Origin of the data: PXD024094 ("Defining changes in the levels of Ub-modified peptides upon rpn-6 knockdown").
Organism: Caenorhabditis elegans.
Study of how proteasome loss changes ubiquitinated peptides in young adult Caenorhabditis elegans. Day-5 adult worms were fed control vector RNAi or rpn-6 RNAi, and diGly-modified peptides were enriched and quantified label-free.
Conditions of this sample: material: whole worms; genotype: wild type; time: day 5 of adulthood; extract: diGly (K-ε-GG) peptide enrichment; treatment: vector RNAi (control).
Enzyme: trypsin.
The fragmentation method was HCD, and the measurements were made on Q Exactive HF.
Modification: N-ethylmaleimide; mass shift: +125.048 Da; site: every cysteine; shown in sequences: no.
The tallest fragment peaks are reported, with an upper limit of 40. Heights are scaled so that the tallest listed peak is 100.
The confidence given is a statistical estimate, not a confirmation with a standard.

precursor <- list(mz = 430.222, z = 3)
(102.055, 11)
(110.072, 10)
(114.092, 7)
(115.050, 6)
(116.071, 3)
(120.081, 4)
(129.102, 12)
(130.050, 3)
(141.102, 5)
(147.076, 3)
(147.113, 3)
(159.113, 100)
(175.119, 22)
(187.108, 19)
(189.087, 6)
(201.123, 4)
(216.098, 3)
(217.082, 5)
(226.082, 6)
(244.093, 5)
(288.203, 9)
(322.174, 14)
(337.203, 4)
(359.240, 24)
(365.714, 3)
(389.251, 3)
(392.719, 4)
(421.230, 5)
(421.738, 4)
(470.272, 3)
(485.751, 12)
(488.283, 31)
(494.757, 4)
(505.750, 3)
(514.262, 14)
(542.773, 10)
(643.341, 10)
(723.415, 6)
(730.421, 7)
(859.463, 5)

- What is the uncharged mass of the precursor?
  Take the m/z, subtract 1.00728, multiply what remains by 3, and you get 1287.644 Da.

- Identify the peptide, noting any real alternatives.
  SVENEK(gg)EAIR
Probability correct: 99%

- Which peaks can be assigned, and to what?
  Imm-E 102.055
a2 159.113
y1 175.119
b2 187.108
internal-EN-CO 216.098
internal-EN-H2O 226.082
internal-EN 244.093
y2 288.203
y3 359.240
y5^2 365.714
y6-H2O^2 421.230
y4-H2O 470.272
y4 488.283
y8-H2O^2 542.773
y5 730.421
y6 859.463

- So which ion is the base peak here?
  m/z 159.113 is identified as a2, representing the first 2 residues (SV), charge 1+, minus CO.